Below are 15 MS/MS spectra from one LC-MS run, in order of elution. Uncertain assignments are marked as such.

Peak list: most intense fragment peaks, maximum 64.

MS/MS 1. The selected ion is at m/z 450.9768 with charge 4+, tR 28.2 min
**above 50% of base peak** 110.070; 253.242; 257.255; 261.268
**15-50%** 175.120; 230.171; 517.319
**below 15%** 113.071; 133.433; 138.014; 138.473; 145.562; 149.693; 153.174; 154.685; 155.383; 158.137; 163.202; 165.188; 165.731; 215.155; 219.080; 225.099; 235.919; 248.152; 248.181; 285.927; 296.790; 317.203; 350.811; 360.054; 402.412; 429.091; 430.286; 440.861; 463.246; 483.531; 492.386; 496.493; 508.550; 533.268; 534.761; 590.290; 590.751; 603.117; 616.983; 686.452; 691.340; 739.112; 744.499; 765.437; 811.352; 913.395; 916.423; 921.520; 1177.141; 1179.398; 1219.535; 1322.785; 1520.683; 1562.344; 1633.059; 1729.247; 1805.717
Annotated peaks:
mz,ion
110.070,imm. H
175.120,y1
230.171,cleaved tag
317.203,b1
430.286,b2
517.319,b3
533.268,y5
590.290,y6
691.340,y7
Matches:
  (+229.16)-SLSHTMSHTGS(-18.01)STTR, very low, 25%
  (+229.16)-SLSHTMSHTGSS(-18.01)TTR, very low, 25%
  (+229.16)-SLSHTMSHTGSST(-18.01)TR, very low, 10%
  (+229.16)-SLSHTMSHTGSSTT(-18.01)R, very low, 10%
  something unlisted, very low, 30%
Same sequence; the site is what is uncertain.

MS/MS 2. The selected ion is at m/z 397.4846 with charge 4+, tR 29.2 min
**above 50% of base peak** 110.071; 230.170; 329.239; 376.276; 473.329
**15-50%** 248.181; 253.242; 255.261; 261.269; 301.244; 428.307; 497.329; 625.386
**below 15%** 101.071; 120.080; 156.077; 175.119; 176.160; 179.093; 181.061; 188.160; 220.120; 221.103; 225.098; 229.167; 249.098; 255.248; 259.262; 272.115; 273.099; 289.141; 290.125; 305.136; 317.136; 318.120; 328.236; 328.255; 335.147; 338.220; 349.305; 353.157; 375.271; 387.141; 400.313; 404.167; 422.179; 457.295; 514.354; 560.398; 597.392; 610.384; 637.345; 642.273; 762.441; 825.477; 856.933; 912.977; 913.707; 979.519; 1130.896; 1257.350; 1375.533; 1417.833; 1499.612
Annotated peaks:
mz,ion
101.071,imm. Q
110.071,imm. H
225.098,internal HS
230.170,cleaved tag
301.244,a1
317.136,internal S(-18.01)QH-H2O
329.239,b1
335.147,internal S(-18.01)QH
353.157,internal QHS
376.276,y1
400.313,a2
422.179,internal S(-18.01)QHS
428.307,b2
473.329,y2
497.329,b3
597.392,a4
610.384,y3
625.386,b4
762.441,b5
825.477,y5
Matches:
  (+229.16)-VVS(-18.01)QHSQHPK(+229.16), high, 90%
Explained intensity: 71% | Cleavages seen: 8 of 9

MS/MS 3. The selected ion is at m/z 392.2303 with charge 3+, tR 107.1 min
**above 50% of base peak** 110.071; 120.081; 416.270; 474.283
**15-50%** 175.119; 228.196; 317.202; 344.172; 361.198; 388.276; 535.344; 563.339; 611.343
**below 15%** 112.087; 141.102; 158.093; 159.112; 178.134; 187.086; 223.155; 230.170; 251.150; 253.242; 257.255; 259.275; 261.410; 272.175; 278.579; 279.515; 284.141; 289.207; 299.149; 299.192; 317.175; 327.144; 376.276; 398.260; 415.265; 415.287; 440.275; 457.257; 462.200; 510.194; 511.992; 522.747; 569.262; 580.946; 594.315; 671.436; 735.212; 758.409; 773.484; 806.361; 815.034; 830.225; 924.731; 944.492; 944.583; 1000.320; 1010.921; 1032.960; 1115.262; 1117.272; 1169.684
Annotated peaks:
mz,ion
110.071,imm. H
112.087,imm. R-NH3
120.081,imm. F
158.093,y1-NH3
175.119,y1
223.155,internal HI-CO
230.170,cleaved tag
251.150,internal HI
289.207,a1
317.202,b1
344.172,y2-NH3
361.198,y2
388.276,a2
398.260,b2-H2O
416.270,b2
457.257,y3-NH3
474.283,y3
535.344,a3
563.339,b3
594.315,y4-NH3
611.343,y4
758.409,y5
Matches:
  (+229.16)-SVFHIWR as its M+1 isotope, very high, 99%
Explained intensity: 79% | Cleavages seen: 6 of 6

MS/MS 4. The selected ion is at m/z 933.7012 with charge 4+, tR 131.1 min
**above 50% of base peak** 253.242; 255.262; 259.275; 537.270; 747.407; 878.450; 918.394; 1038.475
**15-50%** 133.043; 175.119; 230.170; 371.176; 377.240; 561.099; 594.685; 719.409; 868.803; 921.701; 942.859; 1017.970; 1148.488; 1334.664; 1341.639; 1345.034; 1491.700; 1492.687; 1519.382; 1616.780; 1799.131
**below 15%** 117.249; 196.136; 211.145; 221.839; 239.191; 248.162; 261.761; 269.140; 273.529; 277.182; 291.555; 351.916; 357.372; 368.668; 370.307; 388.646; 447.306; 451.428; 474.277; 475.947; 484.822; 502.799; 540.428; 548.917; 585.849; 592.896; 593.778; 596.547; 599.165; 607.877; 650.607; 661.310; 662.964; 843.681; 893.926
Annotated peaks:
mz,ion
133.043,imm. C(cam)
175.119,y1
230.170,cleaved tag
371.176,internal C(+57.02)PI
377.240,b1
537.270,b2
661.310,y5
719.409,a4
747.407,b4
878.450,b5
918.394,y7
1038.475,b6
Matches:
  (+229.16)-FC(+57.02)PIMC(+57.02)PYGYEYK(+229.16)AC(+57.02)GK(+229.16)PC(+57.02)PQTC(+57.02)R as its M+1 isotope, high, 90%
Explained intensity: 39% | Cleavages seen: 8 of 23

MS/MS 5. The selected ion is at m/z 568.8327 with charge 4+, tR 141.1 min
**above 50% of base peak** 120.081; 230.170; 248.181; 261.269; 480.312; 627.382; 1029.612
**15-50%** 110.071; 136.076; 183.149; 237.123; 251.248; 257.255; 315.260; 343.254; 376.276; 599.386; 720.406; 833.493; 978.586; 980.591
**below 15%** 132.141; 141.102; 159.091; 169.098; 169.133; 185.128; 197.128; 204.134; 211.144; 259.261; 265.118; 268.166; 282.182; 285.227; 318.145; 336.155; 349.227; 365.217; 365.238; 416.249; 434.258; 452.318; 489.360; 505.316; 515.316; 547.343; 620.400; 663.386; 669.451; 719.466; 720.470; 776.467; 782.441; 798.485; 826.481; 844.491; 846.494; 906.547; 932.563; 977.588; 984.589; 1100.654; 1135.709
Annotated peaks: nothing assigned
Matches: none found

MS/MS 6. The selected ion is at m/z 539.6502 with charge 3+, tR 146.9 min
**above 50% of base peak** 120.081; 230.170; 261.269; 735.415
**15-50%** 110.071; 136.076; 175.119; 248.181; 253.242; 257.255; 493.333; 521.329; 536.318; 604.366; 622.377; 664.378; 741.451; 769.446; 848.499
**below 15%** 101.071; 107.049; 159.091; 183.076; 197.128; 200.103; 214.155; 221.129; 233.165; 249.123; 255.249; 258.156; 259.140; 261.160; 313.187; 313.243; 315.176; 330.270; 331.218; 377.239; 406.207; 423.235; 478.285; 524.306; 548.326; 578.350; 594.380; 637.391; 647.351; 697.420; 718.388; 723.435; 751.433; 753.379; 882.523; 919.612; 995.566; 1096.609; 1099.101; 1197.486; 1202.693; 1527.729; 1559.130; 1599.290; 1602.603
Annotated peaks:
mz,ion
101.071,imm. Q
120.081,imm. F
136.076,imm. Y
175.119,y1
200.103,internal AQ
221.129,internal TF-CO
230.170,cleaved tag
233.165,internal FI-CO
249.123,internal TF
258.156,y2-H2O
259.140,y2-NH3
261.160,internal FI
313.187,internal IAQ
330.270,a1
406.207,y3-NH3
423.235,y3
493.333,a2
521.329,b2
536.318,y4
594.380,a3
604.366,b3-H2O
622.377,b3
647.351,y5-NH3
664.378,y5
718.388,y6-NH3
735.415,y6
741.451,a4
751.433,b4-H2O
769.446,b4
848.499,y7
882.523,b5
995.566,y8
1096.609,y9
Matches:
  K(+229.16)YTFIAQLFTR, very high, 99%
Explained intensity: 71% | Cleavages seen: 8 of 10

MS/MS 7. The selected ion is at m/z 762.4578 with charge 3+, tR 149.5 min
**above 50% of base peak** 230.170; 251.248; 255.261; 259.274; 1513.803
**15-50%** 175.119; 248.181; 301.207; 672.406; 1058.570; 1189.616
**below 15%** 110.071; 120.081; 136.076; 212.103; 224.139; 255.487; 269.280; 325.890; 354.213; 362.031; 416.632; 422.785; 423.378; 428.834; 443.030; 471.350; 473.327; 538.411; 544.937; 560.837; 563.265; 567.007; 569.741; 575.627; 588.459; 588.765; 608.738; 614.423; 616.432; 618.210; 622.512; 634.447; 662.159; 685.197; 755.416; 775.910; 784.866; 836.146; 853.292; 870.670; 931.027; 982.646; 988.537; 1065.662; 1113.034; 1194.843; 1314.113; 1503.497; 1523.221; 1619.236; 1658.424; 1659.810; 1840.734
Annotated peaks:
mz,ion
175.119,y1
230.170,cleaved tag
301.207,b1
354.213,y3-NH3
672.406,y6
982.646,b5
1058.570,y10
1189.616,y11
1513.803,y14
Matches:
  (+229.16)-AIK(+229.16)PNIMGTIDLSTPVR as its M+1 isotope, moderate, 80%
  something unlisted, very low, 20%

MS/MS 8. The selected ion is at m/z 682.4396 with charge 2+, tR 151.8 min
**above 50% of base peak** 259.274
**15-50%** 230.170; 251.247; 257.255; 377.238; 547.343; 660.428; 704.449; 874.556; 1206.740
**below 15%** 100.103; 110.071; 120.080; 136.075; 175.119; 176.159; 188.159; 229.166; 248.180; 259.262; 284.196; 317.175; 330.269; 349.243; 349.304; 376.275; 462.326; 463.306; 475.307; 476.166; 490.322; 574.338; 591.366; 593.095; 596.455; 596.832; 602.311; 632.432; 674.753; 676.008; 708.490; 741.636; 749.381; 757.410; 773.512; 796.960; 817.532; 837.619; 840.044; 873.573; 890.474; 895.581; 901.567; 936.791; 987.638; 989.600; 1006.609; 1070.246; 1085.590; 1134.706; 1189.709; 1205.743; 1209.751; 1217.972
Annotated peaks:
mz,ion
120.080,imm. F
230.170,cleaved tag
284.196,internal IGI
349.243,a1
376.275,y1
377.238,b1
462.326,a2
463.306,y2
490.322,b2
547.343,b3
574.338,y3-NH3
591.366,y3
632.432,a4
660.428,b4
704.449,y4
773.512,b5
817.532,y5
873.573,a6
874.556,y6
901.567,b6
987.638,y7
Matches:
  (+229.16)-FIGILQSK(+229.16), very high, 98%
Explained intensity: 46% | Cleavages seen: 7 of 7

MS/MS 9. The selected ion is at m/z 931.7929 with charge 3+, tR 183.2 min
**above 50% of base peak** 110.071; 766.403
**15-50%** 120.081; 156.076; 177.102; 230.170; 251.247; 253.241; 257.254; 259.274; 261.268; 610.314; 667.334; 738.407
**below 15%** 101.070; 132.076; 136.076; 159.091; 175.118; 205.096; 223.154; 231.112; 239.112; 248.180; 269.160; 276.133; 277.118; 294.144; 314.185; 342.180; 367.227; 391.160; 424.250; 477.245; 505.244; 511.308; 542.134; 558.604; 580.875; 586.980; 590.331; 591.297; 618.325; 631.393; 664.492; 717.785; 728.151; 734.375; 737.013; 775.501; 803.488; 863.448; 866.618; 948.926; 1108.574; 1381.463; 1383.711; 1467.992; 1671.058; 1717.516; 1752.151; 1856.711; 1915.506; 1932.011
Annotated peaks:
mz,ion
110.071,imm. H
120.081,imm. F
136.076,imm. Y
156.076,y1
177.102,internal GF-CO
205.096,internal GF
230.170,cleaved tag
239.112,internal HT
269.160,y2
342.180,internal PPF
367.227,b1
424.250,b2
505.244,internal PPFY
610.314,b4
618.325,internal PPFYI
667.334,b5
738.407,a6
766.403,b6
863.448,b7
1383.711,b11
Matches:
  (+229.16)-HGADGVPPFYIHTMSTFTGFMLH as its M+1 isotope, high, 90%
Explained intensity: 54% | Cleavages seen: 9 of 22

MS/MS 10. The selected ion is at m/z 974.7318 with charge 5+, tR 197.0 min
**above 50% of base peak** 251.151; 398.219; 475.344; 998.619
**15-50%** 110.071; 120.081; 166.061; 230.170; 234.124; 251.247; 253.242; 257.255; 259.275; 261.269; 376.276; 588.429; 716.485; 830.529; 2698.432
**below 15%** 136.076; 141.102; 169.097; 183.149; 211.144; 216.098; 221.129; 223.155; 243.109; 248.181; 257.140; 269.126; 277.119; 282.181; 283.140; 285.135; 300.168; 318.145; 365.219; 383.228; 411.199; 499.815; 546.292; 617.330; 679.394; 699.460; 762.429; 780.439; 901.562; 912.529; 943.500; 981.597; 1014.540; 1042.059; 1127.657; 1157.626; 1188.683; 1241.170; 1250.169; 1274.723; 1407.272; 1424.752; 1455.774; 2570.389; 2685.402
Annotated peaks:
mz,ion
110.071,imm. H
120.081,imm. F
136.076,imm. Y
141.102,internal AP-CO
169.097,internal AP
183.149,internal PL-CO
211.144,internal PL
216.098,internal TN
223.155,a2
230.170,cleaved tag
243.109,internal NQ
251.151,b2
257.140,internal HF-CO
277.119,internal FE
282.181,internal PLA
283.140,internal PAN
285.135,internal HF
376.276,y1
383.228,internal PLAT
398.219,b3
411.199,internal PANQ
475.344,y2
499.815,y7++
546.292,internal PLATY
588.429,y3
617.330,internal PLATYA
679.394,b6
699.460,y4-NH3
716.485,y4
762.429,b7-H2O
780.439,b7
830.529,y5
901.562,y6
943.500,b8
981.597,y7-NH3
998.619,y7
1014.540,b9
1127.657,y8
1274.723,y9
Matches:
  IHFPLATYAPVISAEK(+229.16)AYHEQLSVAEITNATFEPANQLVK(+229.16), high, 90%
Explained intensity: 73% | Cleavages seen: 15 of 39

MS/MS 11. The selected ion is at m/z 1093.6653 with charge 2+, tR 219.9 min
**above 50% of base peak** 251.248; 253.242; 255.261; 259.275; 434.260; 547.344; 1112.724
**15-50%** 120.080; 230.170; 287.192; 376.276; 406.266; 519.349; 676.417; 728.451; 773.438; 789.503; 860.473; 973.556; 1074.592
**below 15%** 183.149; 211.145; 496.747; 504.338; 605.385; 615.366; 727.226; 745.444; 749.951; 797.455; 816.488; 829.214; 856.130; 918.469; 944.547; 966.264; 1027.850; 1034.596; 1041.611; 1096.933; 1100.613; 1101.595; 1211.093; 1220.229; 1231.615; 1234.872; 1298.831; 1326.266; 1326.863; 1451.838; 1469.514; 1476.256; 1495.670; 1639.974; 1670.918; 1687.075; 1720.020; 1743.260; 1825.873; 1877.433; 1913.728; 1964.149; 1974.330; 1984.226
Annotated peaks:
mz,ion
120.080,imm. F
183.149,internal LP-CO
211.145,internal LP
230.170,cleaved tag
287.192,b1
376.276,y1
406.266,a2
434.260,b2
504.338,y2
519.349,a3
547.344,b3
605.385,y3
676.417,y4
745.444,a5
773.438,b5
789.503,y5
860.473,b6
973.556,b7
1112.724,y8
1326.863,y10
1639.974,y13
Matches:
  (+229.16)-GFLPESLTPLLLATQK(+229.16), moderate, 75%
  something unlisted, very low, 25%

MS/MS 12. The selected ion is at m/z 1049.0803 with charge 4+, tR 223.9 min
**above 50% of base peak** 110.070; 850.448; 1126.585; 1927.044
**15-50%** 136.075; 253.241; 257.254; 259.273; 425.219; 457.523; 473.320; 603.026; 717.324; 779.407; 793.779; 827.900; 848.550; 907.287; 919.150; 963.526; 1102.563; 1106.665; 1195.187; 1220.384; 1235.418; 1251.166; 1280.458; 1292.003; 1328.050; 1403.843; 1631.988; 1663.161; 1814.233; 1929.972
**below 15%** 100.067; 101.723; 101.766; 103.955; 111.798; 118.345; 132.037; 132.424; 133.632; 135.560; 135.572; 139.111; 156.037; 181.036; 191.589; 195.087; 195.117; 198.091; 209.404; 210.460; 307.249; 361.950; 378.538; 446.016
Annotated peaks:
mz,ion
110.070,imm. H
136.075,imm. Y
779.407,b5
848.550,y3
850.448,b6
963.526,b7
1126.585,b8
1403.843,y9
Matches:
  (+229.16)-SSVFEALYHGVPMITVPIDFDQISNAAVIK(+229.16)DK(+229.16) as its M+1 isotope, low, 60%
  something unlisted, low, 40%

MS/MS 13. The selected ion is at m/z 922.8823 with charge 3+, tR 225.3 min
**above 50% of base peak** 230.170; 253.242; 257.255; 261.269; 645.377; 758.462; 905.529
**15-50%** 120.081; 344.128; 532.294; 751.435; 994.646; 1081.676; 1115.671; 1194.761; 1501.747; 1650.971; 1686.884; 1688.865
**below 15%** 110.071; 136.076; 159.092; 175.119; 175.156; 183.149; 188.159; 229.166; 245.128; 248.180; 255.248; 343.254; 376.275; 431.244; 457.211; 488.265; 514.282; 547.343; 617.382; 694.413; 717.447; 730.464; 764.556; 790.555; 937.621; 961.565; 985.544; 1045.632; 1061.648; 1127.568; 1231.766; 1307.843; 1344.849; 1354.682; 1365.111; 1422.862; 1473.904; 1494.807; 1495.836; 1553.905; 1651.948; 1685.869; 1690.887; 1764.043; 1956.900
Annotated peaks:
mz,ion
120.081,imm. F
230.170,cleaved tag
245.128,internal FP
344.128,internal PMD
376.275,y1
431.244,b2
457.211,internal LPMD
514.282,b3-H2O
532.294,b3
617.382,a4
645.377,b4
730.464,a5
758.462,b5
790.555,y3
905.529,b6
937.621,y4
985.544,b7-NH3
994.646,y5
1081.676,y6
1115.671,b8
1194.761,y7
1307.843,y8
1422.862,y9
1553.905,y10
1650.971,y11
1764.043,y12
Matches:
  (+229.16)-NSTIIFPLPMDLLSGFGK(+229.16)K(+229.16) as its M+1 isotope, very high, 99%
Explained intensity: 51% | Cleavages seen: 16 of 18

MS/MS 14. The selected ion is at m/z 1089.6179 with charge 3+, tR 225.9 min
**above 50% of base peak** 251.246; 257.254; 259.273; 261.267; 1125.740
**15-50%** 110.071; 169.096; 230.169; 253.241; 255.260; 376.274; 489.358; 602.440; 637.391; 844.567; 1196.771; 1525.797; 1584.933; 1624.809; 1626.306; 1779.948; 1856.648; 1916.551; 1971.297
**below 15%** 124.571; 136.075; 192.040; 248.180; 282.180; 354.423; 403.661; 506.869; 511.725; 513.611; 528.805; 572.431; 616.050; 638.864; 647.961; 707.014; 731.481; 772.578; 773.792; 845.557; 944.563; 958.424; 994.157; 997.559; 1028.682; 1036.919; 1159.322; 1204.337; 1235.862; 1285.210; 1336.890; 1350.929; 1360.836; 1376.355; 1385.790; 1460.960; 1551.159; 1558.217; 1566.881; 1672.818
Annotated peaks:
mz,ion
136.075,imm. Y
230.169,cleaved tag
282.180,internal PAI
376.274,y1
489.358,y2
602.440,y3
637.391,internal PAILEL
731.481,y4
844.567,y5
1028.682,y7
1125.740,y8
1196.771,y9
1779.948,b12
Matches:
  (+229.16)-GGLK(+229.16)DQC(+57.02)TSFINQYAPAILELLK(+229.16), high, 90%
Explained intensity: 27% | Cleavages seen: 9 of 22

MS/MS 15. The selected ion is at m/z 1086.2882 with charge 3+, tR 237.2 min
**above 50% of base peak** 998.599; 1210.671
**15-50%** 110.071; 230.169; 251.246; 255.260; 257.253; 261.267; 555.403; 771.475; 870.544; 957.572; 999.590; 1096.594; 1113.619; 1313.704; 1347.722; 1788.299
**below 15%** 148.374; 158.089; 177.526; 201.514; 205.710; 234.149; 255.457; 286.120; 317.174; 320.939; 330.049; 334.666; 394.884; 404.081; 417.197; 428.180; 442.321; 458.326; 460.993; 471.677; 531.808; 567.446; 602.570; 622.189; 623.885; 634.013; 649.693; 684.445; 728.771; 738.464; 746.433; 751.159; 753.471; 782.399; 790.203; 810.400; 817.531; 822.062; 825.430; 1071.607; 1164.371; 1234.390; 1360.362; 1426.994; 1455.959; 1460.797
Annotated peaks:
mz,ion
110.071,imm. H
158.089,y1-NH3
230.169,cleaved tag
442.321,b2
555.403,b3
684.445,b4
753.471,b5-H2O
771.475,b5
870.544,b6
957.572,b7
998.599,y9
1071.607,b8
1096.594,y10-NH3
1113.619,y10
1210.671,y11
1313.704,b10
1347.722,y12
1460.797,y13
Matches:
  (+229.16)-VILESVSNQNLIGTVLHPN(+0.98)GNIAELLLR, moderate, 80%
  something unlisted, very low, 20%

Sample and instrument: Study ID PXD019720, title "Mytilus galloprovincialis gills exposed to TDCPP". The biological source of the sample is Mytilus galloprovincialis. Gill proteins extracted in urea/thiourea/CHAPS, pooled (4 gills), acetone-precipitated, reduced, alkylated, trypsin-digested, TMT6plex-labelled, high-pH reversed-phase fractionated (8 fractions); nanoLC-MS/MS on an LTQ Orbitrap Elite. Recorded for this sample: run type: fraction series; material: gills; mixed conditions: control, solvent control (acetone) and TDCPP 10 µg/L at 7 and 28 days; extract: high pH reversed-phase peptide fraction; fraction: fraction 8. The peptides result from digestion with trypsin. MS instrument: LTQ Orbitrap Elite.